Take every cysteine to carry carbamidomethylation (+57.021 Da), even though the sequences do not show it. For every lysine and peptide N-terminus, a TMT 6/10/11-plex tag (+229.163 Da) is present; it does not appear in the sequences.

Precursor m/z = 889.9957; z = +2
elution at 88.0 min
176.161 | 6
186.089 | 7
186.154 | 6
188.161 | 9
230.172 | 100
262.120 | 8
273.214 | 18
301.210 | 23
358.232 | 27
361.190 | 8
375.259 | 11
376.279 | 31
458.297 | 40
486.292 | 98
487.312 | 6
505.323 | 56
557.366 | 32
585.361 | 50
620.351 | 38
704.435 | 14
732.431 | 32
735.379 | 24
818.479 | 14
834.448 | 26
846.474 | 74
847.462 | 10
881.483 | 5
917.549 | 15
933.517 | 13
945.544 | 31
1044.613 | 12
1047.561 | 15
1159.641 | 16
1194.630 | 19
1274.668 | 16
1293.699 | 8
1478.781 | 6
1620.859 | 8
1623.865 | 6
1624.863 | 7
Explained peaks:
mz,ion
376.279,y1 +K
505.323,y2 +E
620.351,y3 +D
735.379,y4 +D
834.448,y5 +V
933.517,y6 +V
1047.561,y7 +N
1194.630,y8 +F
1293.699,y9 +V
1478.781,y11 +GQ
301.210,b1 +A
358.232,b2 +G
486.292,b3 +Q
585.361,b4 +V
732.431,b5 +F
846.474,b6 +N
945.544,b7 +V
1044.613,b8 +V
1159.641,b9 +D
1274.668,b10 +D
487.312,y2-H2O
273.214,a1
458.297,a3
557.366,a4
704.435,a5
818.479,a6
917.549,a7
881.483,prec-NH3++
186.089,internal-GQ
262.120,internal-FN
361.190,internal-VFN
230.172,cleaved tag
Best candidate: AGQVFNVVDDEK
Confidence: very high
Could also be: none close
Modified residues: only the fixed ones | Molecular formula: C73[13C]8H129N17[15N]2O25 | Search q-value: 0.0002 | Source protein: Translation initiation factor IF-2 (infB, Q24UI6) | Location: 719-730 | Taxon: Desulfitobacterium hafniense | Observed mass: 1777.977 Da | Order not fixed by the main ion series: none

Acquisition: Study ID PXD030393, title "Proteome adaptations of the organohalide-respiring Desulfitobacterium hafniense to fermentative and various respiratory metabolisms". The specimen is from Desulfitobacterium hafniense DCB-2. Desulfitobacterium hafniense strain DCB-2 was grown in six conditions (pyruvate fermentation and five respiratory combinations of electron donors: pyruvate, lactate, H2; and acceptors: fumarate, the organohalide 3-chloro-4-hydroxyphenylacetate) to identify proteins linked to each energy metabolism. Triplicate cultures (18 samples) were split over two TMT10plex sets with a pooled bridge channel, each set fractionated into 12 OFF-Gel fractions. The sample: strain: DCB-2; material: cells; extract: OFF-Gel peptide fraction; fraction: 01. The digesting enzyme was trypsin. Mass spectrometer Orbitrap Fusion Lumos, fragmentation HCD.